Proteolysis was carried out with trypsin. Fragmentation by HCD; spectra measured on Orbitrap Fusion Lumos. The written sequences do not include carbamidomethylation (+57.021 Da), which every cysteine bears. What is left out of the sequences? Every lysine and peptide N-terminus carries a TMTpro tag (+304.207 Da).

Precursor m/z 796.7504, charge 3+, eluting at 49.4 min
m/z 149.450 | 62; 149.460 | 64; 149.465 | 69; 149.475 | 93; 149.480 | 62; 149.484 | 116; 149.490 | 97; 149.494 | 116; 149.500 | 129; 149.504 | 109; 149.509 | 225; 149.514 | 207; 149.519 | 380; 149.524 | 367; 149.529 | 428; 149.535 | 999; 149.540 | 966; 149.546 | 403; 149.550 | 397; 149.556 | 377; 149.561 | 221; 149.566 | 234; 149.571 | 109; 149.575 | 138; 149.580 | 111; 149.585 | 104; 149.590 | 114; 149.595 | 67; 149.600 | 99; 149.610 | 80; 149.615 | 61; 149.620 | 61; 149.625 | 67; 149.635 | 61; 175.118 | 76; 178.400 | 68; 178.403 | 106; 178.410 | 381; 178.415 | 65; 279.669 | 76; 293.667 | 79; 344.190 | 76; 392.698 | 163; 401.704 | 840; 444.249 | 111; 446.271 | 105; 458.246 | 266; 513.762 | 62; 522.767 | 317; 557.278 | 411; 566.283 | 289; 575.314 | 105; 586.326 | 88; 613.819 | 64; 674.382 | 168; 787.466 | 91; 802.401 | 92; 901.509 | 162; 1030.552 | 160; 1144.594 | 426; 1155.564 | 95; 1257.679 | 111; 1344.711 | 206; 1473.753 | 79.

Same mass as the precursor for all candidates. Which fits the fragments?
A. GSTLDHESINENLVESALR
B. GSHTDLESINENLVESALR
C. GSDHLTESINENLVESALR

Option B. A count of matched b and y ions gives 14 for A, 19 for B and 14 for C.

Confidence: near certain, 99%
Explained peaks: y1+ (175.118); b3++ (293.667); b4++ (344.190); b5-H2O++ (392.698); b5++ (401.704); y4+ (446.271); b6++ (458.246); b7-H2O++ (513.762); b7++ (522.767); b8-H2O++ (557.278); b8++ (566.283); y5+ (575.314); b3+ (586.326); b9-H2O++ (613.819); y6+ (674.382); y7+ (787.466); b5+ (802.401); y8+ (901.509); y9+ (1030.552); y10+ (1144.594); y11+ (1257.679); y12+ (1344.711); y13+ (1473.753)